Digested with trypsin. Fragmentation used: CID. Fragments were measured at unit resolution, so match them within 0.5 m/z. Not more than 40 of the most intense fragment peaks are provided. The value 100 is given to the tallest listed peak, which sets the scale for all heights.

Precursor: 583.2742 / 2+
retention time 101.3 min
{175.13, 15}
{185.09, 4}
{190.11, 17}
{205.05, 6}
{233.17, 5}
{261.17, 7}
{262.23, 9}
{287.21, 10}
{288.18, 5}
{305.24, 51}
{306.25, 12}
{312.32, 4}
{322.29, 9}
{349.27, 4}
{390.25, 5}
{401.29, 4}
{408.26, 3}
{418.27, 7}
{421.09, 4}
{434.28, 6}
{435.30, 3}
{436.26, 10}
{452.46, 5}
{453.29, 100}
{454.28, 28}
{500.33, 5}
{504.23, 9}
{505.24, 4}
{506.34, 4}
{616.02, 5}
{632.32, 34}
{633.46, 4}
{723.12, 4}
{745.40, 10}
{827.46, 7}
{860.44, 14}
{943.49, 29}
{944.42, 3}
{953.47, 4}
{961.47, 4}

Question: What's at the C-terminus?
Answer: The residue is lysine (K).

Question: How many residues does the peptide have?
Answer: The peptide has 10 residues.

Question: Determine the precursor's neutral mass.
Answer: 1164.534 Da = 2 × (m/z − 1.00728).

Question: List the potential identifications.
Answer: {"M(ox)GTDLPWAMK": "very strong"}

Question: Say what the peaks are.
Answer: 205.05 = b2, 261.17 = y2-NH3, 349.27 = y3, 421.09 = b4, 632.32 = y5, 633.46 = y5 isotope, 745.40 = y6, 860.44 = y7, 943.49 = y8-H2O, 961.47 = y8

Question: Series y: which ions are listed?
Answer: y3, y5, y6, y7 and y8.

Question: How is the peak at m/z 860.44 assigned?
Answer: m/z 860.44 represents y7, namely the last 7 residues (DLPWAMK), charge 1+.

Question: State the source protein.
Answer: 2-nitropropane dioxygenase (B9G79_08345, A0A1Z3N7X3, Bdellovibrio bacteriovorus), residues 247 to 256.

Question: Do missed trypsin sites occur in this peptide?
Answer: None present.